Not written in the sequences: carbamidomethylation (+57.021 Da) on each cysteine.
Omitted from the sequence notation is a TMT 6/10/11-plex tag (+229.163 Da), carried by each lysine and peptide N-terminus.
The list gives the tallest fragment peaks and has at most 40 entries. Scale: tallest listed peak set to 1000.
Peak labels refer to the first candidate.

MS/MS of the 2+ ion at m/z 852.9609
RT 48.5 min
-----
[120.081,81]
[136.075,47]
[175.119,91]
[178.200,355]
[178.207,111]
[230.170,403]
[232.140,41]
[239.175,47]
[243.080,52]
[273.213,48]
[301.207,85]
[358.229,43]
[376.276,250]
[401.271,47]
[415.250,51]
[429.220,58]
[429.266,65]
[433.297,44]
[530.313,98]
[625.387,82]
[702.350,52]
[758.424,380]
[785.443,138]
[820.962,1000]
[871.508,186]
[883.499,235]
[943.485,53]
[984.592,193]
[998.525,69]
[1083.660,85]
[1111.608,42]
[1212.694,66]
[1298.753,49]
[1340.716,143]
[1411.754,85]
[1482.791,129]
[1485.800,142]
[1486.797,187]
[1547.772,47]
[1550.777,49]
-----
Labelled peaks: {"175.119": "y1", "230.170": "tag ion", "232.140": "y2", "273.213": "a1", "301.207": "b1", "358.229": "b2", "401.271": "a3", "429.220": "y4-CH4SO", "429.266": "b3", "530.313": "b4", "625.387": "b5-H2O", "758.424": "b6", "820.962": "precursor-CH4SO^2", "871.508": "b7", "883.499": "y8-CH4SO", "984.592": "b8", "998.525": "y9-CH4SO", "1083.660": "b9", "1111.608": "y10-CH4SO", "1212.694": "b10", "1340.716": "y13-CH4SO"}
Possible sequences:
1) AGATLDILVENM(ox)GR, probability 99%
Chemical formula: C69[13C]4H126N19[15N]O24S
Precursor error: -0.4 ppm
Intensity explained: 64%
Bond coverage: 11 of 13
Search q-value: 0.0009
Precursor neutral mass: 1703.907 Da
Order not fixed by the main ion series: L5-D6, N11-M12

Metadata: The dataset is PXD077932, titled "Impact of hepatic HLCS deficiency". The biological source of the sample is Mus musculus. Sample details: run type: fraction series; material: liver; genotype: Hlcs floxed; time: 24 h fasted; tmt mix: eGFP-injected control and iCre-injected Hlcs liver knockout; fraction: 1. The sample was digested using trypsin. The mass spectrometer used was Orbitrap Fusion Lumos, with HCD as the fragmentation method.